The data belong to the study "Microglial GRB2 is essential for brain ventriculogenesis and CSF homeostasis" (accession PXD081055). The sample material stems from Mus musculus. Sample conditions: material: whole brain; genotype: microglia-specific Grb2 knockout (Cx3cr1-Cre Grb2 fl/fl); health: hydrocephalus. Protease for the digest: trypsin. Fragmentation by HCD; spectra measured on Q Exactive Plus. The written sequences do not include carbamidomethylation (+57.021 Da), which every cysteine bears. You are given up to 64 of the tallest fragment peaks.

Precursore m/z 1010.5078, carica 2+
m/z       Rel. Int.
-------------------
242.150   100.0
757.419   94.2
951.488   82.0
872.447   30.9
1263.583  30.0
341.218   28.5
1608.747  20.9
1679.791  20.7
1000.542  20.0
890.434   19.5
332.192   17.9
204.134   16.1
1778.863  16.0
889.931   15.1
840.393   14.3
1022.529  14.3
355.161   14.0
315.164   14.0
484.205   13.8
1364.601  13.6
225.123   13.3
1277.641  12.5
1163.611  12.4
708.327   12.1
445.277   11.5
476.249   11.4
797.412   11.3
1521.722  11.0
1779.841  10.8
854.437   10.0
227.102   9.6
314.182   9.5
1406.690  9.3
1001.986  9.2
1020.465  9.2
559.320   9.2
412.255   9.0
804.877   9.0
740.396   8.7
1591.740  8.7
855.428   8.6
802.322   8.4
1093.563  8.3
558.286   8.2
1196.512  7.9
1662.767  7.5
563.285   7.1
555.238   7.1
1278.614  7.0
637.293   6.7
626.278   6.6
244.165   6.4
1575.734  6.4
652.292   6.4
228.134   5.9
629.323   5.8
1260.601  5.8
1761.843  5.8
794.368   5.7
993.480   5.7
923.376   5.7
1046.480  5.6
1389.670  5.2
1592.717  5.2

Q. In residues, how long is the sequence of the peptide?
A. 18 residues long.

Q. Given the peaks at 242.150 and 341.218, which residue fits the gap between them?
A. A residue mass of 99.068, that of valine (V), matches the observed gap of 99.068.

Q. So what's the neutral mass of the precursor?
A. The m/z less the proton mass (1.00728), all multiplied by 2, is 2019.001 Da.

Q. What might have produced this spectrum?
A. LQVASDENYKDPTNLQGK
Probability correct: 99%

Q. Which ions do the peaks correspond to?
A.
mz,ion
204.13,y(2)
332.19,y(3)
445.28,y(4)
559.32,y(5)
757.42,y(7)
872.45,y(8)
1000.54,y(9)
1163.61,y(10)
1277.64,y(11)
1406.69,y(12)
1521.72,y(13)
1608.75,y(14)
804.88,y(14)^2
1679.79,y(15)
840.39,y(15)^2
1778.86,y(16)
889.93,y(16)^2
242.15,b(2)
341.22,b(3)
412.26,b(4)
1020.47,b(9)
1263.58,b(11)
1575.73,b(14)
314.18,y(3)-18
315.16,y(3)-17
740.40,y(7)-17
854.44,y(8)-18
855.43,y(8)-17
1389.67,y(12)-17
1662.77,y(15)-17
1761.84,y(16)-17
225.12,b(2)-17
1001.99,parent-17^2
228.13,QV internal
890.43,y(16)^2 iso1

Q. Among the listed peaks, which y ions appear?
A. y2, y3, y4, y5, y7, y8, y9, y10, y11, y12, y13, y14, y15 and y16.

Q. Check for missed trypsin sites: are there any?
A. The number of missed sites is 1: after K10.

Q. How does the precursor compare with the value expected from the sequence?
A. With a calculated m/z of 1010.5027, the error comes to +5.0 ppm.

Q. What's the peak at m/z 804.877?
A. The m/z 804.877 peak is y(14)^2, meaning the last 14 residues (SDENYKDPTNLQGK), charge 2+.